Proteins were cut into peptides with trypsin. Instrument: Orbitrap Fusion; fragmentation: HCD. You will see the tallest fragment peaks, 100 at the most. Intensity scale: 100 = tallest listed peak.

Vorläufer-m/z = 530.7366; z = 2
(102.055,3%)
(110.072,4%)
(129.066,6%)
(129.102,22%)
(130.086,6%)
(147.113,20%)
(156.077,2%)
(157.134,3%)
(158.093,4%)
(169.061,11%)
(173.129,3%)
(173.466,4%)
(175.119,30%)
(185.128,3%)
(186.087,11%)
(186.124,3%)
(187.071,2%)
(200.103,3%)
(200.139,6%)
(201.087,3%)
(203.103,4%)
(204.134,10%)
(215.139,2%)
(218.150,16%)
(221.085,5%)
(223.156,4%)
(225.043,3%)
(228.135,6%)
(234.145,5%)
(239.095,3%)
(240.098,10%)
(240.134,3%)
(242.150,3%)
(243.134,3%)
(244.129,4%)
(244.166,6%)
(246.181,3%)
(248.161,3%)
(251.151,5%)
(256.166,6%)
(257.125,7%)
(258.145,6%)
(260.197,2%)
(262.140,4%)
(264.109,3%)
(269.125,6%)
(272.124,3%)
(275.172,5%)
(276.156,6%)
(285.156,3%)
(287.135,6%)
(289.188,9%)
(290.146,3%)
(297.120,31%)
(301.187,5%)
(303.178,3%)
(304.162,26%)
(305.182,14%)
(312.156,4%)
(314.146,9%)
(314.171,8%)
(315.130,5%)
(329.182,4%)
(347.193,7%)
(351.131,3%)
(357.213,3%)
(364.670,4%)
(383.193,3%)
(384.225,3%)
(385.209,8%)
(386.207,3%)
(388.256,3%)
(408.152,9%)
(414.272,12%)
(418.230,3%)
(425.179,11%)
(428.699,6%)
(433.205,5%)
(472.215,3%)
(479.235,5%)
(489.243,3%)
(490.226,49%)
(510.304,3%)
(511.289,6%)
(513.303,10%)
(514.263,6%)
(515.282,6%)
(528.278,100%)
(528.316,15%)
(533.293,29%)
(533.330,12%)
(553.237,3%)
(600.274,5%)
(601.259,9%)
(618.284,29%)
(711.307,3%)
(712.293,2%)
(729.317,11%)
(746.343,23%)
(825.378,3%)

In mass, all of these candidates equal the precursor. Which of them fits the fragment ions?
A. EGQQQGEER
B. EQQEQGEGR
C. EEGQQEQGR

Selected: A, EGQQQGEER. Match counts for b and y ions: 8 for A, 1 for B and 2 for C.

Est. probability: 99%
Ions assigned:
175.119  y1
304.162  y2
433.205  y3
490.226  y4
618.284  y5
746.343  y6
187.071  b2
315.130  b3
158.093  y1-NH3
472.215  y4-H2O
600.274  y5-H2O
601.259  y5-NH3
729.317  y6-NH3
364.670  y6-H2O^2
428.699  y7-H2O^2
169.061  b2-H2O
297.120  b3-H2O
425.179  b4-H2O
553.237  b5-H2O
102.055  a1
287.135  a3
314.146  internal-GQQ